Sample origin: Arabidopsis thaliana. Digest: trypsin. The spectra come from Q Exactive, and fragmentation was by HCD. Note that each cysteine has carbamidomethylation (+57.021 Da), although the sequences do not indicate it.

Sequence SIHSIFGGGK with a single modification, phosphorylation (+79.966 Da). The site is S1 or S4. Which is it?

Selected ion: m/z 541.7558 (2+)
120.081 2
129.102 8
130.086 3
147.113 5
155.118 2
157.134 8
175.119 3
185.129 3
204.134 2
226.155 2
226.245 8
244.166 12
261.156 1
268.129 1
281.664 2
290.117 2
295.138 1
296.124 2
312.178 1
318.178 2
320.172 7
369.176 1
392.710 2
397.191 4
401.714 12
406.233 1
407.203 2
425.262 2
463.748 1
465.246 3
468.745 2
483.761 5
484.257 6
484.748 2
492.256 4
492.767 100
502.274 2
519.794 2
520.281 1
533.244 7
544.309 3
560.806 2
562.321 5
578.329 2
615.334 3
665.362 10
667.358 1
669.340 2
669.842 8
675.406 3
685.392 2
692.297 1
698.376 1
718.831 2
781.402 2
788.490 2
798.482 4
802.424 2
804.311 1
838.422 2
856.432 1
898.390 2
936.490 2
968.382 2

The modified site is S1, giving S[Phospho]IHSIFGGGK. The evidence from y8++ at 401.714, y7+ at 665.362 and y8+ at 802.424 fits S1 and not S4.

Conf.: very high, 99%
Fragment annotation:
  147.113 y1+
  204.134 y2+
  261.156 y3+
  318.178 y4+
  465.246 y5+
  578.329 y6+
  665.362 y7+
  802.424 y8+
  401.714 y8++
  129.102 y1-H2O+
  130.086 y1-NH3+
  392.710 y8-H2O++
  320.172 b3-H3PO4+
  407.203 b4-H3PO4+
  667.358 b6-H3PO4+
  781.402 b8-H3PO4+
  838.422 b9-H3PO4+
  492.767 parent-H3PO4++
  533.244 parent-NH3++
  120.081 immonium F